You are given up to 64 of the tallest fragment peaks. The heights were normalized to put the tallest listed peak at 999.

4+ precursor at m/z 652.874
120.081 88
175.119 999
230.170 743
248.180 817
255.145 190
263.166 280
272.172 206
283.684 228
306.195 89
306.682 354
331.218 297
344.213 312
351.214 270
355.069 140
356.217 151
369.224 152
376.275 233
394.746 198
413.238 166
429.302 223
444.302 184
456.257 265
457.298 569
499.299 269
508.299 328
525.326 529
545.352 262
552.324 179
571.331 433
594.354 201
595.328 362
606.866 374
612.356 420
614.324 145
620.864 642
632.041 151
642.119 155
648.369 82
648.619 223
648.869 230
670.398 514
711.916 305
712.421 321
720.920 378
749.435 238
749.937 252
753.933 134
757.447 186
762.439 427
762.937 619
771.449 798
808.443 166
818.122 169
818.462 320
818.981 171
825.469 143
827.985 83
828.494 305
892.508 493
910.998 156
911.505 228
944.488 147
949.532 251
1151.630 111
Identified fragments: 175.119 (y1), 525.326 (y4), 263.166 (y4++), 612.356 (y5), 306.682 (y5++), 356.217 (y6++), 825.469 (y7), 413.238 (y7++), 910.998 (y17++), 331.218 (b1), 444.302 (b2), 545.352 (b3), 394.746 (b5++), 571.331 (b9++), 620.864 (b10++), 670.398 (b11++), 720.920 (b12++), 771.449 (b13++), 827.985 (b14++), 892.508 (b15++), 949.532 (b16++), 508.299 (y4-NH3), 595.328 (y5-NH3), 808.443 (y7-NH3), 711.916 (b12-H2O++), 762.439 (b13-H2O++), 818.981 (b14-H2O++), 648.369 (precursor-H2O++++), 648.619 (precursor-NH3++++), 351.214 (internal PPR), 230.170 (intact tag), 648.869 (precursor-NH3++++ M+1), 712.421 (b12-H2O++ M+1), 762.937 (b13-H2O++ M+1), 911.505 (y17++ M+1)
Possible identities:
#1 (tmt)-TLTSRPAQGVVTTLENVSPPRR, 0.98
Mods: a TMT 6/10/11-plex tag on the N-terminus | Formula: C109[13C]4H195N34[15N]O35 | Calculated mass: 2607.4659 Da | Explained intensity: 64% | Protein match: Fibronectin (FN1, P02751) | Residues: 1889-1910 | Taxon: Homo sapiens | Order taken from the database: S4-R5, P6-G9, P19-R21

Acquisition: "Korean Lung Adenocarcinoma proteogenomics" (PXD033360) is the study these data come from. Sample: Homo sapiens. The sample: material: lung tissue; clinical group: never-smoker lung adenocarcinoma without EGFR or ALK alteration; extract: tryptic peptides, high-pH reversed-phase fraction, global proteome; fraction: 3. enzyme=trypsin. Spectra were recorded on Q Exactive using HCD fragmentation.